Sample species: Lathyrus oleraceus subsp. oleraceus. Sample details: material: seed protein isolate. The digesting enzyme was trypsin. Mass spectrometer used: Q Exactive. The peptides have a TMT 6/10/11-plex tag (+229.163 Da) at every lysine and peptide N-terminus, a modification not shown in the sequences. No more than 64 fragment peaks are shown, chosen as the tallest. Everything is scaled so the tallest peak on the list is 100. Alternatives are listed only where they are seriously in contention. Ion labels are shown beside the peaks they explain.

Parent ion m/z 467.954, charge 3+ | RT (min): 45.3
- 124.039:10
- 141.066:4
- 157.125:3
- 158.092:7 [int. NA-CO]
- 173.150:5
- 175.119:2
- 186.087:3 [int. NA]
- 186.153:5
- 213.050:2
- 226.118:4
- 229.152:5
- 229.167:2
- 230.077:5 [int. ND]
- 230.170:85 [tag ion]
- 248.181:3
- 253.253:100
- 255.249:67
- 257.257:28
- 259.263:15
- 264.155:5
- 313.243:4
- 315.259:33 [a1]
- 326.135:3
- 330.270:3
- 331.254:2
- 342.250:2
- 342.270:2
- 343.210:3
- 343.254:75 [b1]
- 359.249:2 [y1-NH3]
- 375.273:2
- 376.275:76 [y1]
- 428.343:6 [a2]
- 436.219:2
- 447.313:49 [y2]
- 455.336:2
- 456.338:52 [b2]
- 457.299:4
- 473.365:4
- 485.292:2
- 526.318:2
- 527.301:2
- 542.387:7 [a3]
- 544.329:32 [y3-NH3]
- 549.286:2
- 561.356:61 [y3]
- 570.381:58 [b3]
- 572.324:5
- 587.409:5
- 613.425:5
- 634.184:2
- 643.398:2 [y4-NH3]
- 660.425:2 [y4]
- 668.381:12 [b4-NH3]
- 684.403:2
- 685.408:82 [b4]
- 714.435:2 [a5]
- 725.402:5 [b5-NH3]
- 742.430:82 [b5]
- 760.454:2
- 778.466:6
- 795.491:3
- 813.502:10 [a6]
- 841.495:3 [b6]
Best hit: ILNDGVNAK
Est. probability: 0.99
Formula: C56[13C]8H110N14[15N]2O18
Calculated mass: 1400.8393 Da
Matched intensity: 69%
Neutral mass: 1400.840 Da